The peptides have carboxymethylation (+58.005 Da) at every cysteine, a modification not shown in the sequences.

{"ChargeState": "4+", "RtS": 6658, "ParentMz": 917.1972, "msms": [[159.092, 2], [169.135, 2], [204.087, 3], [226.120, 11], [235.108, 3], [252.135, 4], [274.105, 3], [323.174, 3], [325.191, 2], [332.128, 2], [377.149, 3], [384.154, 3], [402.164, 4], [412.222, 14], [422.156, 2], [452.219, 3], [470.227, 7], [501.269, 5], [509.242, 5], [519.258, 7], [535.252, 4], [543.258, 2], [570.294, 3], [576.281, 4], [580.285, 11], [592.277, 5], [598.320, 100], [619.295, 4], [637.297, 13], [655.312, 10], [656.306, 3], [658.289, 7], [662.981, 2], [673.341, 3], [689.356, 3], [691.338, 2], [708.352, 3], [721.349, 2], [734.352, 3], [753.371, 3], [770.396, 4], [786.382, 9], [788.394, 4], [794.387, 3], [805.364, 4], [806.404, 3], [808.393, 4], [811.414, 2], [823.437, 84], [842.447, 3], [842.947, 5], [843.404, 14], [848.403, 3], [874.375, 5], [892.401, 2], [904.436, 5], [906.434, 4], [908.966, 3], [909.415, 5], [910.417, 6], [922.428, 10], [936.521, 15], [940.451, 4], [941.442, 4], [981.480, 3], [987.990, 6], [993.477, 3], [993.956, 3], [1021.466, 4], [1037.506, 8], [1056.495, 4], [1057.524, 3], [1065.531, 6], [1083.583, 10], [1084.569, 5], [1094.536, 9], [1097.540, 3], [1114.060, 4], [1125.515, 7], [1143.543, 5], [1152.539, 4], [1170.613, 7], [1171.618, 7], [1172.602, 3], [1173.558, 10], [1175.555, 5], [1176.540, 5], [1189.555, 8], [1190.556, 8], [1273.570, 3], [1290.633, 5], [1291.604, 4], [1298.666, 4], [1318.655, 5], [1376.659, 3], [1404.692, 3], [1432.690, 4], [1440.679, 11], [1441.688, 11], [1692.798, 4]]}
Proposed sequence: TGDAGPVGPP(+15.99)GPP(+15.99)GPPGPPGPPSGGFDFSFLPQPPQEK
Certainty: long shot
Competing matches: TGDAGPVGPP(+15.99)GPPGPP(+15.99)GPPGPPSGGFDFSFLPQPPQEK - long shot
The fragments leave the site open.
Neutral mass: 3664.760 Da
Annotated peaks under the best match: 226.120 [int. PQ] | 235.108 [int. FS] | 252.135 [int. GPP] | 274.105 [b3] | 323.174 [int. PQP] | 325.191 [int. AGPV] | 377.149 [int. GGFD] | 384.154 [b5-H2O] | 402.164 [b5] | 412.222 [y7 2+] | 452.219 [int. PPQE] | 501.269 [y4] | 519.258 [int. PP(+15.99)GPPG] | 535.252 [int. PP(+15.99)GPP(+15.99)G] | 543.258 [int. PPSGGF] | 598.320 [y5] | 637.297 [b8-H2O] | 655.312 [b8] | 708.352 [y12-NH3 2+] | 734.352 [b9-H2O] | 806.404 [y7-NH3] | 823.437 [y7] | 922.428 [b11] | 936.521 [y8] | 987.990 [y18 2+] | 1083.583 [y9] | 1170.613 [y10] | 1171.618 [y10 isotope] | 1189.555 [b14] | 1190.556 [b14 isotope] | 1440.679 [b17] | 1441.688 [b17 isotope]

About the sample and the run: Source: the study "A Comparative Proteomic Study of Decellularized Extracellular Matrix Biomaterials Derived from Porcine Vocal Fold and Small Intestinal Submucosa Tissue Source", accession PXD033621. Source species: Sus scrofa. Sample details: material: vocal fold; treatment: decellularized. Peptides were generated by digestion with trypsin. These spectra were measured on Orbitrap Fusion.